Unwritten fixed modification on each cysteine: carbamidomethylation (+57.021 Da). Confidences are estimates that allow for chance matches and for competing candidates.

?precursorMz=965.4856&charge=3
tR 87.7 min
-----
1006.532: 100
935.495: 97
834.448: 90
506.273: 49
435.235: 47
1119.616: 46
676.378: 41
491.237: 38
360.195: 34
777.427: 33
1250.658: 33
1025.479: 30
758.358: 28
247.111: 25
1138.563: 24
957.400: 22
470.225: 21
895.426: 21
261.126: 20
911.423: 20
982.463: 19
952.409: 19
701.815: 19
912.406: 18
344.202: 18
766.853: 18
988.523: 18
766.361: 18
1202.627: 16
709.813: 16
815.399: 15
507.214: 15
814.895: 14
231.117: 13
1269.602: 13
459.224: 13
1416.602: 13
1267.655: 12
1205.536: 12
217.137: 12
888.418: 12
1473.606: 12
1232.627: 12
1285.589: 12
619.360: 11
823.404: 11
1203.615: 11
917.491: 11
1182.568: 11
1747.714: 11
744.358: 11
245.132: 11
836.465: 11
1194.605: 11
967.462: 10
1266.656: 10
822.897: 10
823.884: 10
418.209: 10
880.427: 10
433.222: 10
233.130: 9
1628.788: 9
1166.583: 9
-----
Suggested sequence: VMLM[Oxidation]PEDKPETDLIM[Oxidation]IATGTGIAPYR [toss-up]; VM[Oxidation]LMPEDKPETDLIM[Oxidation]IATGTGIAPYR [long shot]
Organism: Ectocarpus siliculosus
Interpreted peaks under the best match: 217.137 [int. ML-CO], 231.117 [b2], 233.130 [int. LM[Oxidation]-CO], 245.132 [int. ML], 261.126 [int. LM[Oxidation]], 344.202 [b3], 418.209 [y3-NH3], 435.235 [y3], 470.225 [int. PEDK], 491.237 [b4], 506.273 [y4], 619.360 [y5], 676.378 [y6], 701.815 [b12++], 758.358 [b13++], 777.427 [y7], 814.895 [b14++], 815.399 [b14++ M+1], 834.448 [y8], 888.418 [b15++], 917.491 [y9-H2O], 935.495 [y9], 988.523 [y10-H2O], 1006.532 [y10], 1119.616 [y11], 1266.656 [y12], 1267.655 [y12 M+1], 1628.788 [b14]

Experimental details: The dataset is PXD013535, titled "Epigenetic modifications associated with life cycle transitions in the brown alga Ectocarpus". This sample is of Ectocarpus siliculosus origin. Conditions of this sample: strain: Ec32; material: histones from isolated nuclei; extract: acid-extracted histones, SDS-PAGE gel band, protease digest. Digestion of the proteins employed trypsin. Acquisition: HCD on Q Exactive HF-X.